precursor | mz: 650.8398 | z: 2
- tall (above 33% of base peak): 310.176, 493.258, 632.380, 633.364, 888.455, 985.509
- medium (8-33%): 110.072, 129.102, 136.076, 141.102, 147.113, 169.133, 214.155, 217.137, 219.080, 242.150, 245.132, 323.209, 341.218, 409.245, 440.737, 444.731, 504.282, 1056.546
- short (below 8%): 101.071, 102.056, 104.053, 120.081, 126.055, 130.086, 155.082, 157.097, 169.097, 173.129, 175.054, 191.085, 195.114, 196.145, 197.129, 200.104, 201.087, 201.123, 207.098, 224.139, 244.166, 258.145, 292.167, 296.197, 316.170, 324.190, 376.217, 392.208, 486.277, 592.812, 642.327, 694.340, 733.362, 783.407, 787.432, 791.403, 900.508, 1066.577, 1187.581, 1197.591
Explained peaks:
mz,ion
104.053,imm(M)
207.098,y2
217.137,a2
245.132,b2
316.170,b3
444.731,y9^2
493.258,y10^2
642.327,parent-17^2
791.403,y8
888.455,y9
985.509,y10
1056.546,y11
1187.581,y12
Candidate: IMAPPGGRSNITS
Certainty: very strong
Mods: none
Elemental formula: C54H93N17O18S
Precursor mass error: +3.5 ppm
Bond coverage: 6 of 12
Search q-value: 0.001
Neutral mass: 1299.665 Da
Termini: one end was not made by the enzyme

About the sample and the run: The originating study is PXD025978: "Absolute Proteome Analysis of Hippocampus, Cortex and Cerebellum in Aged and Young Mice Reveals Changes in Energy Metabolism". The sample was prepared from Mus musculus. Protein cleavage by trypsin. Spectra from Q Exactive HF, fragmentation method HCD.